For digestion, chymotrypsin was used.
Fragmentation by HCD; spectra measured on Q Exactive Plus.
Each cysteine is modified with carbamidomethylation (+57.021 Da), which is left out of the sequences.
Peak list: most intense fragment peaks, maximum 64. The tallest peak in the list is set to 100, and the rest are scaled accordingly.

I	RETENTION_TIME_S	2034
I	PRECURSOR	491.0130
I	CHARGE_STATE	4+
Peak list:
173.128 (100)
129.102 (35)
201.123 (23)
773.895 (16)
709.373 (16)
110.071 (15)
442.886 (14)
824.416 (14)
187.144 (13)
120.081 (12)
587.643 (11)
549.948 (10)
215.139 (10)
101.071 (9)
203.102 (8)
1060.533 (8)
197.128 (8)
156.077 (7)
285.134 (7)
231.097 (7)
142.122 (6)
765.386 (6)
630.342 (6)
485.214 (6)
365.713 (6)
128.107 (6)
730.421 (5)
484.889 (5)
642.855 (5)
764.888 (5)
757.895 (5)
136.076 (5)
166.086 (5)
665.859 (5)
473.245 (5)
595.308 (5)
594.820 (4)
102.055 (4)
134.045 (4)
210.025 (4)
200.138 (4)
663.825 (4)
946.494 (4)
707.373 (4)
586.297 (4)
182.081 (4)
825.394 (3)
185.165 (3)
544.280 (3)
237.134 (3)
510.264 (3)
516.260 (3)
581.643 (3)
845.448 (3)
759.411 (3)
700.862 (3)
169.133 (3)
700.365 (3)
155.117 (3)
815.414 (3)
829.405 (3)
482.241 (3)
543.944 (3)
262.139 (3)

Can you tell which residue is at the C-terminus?
Aspartate, written D.

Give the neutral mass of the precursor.
1960.023 Da, where the mass equals 4 times (m/z − 1.00728).

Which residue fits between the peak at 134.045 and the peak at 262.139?
The residue mass of lysine (K) is 128.095, which matches the gap of 128.094.

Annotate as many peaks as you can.
imm E at 102.055 | y1 at 134.045 | a2 at 173.128 | internal-LT-CO at 187.144 | internal-LT-H2O at 197.128 | internal-AK at 200.138 | b2 at 201.123 | internal-TE-CO at 203.102 | internal-LT at 215.139 | internal-TE at 231.097 | y2 at 262.139 | y7²⁺ at 365.713 | y15³⁺ at 516.260 | y16³⁺ at 549.948 | y17³⁺ at 587.643 | y11²⁺ at 594.820 | y12²⁺ at 630.342 | y13²⁺ at 665.859 | y14-H2O²⁺ at 700.365 | y14-NH3²⁺ at 700.862 | y14²⁺ at 709.373 | y7 at 730.421 | y15-H2O²⁺ at 764.888 | y15-NH3²⁺ at 765.386 | y15²⁺ at 773.895 | y16-H2O²⁺ at 815.414 | y16²⁺ at 824.416 | y8 at 845.448 | y9 at 946.494 | y10 at 1060.533

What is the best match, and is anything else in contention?
TVLTESAAKNTDAVRAAKD
Estimated confidence: secure, 99%

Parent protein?
Neurofilament light polypeptide (NEFL, P07196), residues 285 to 303.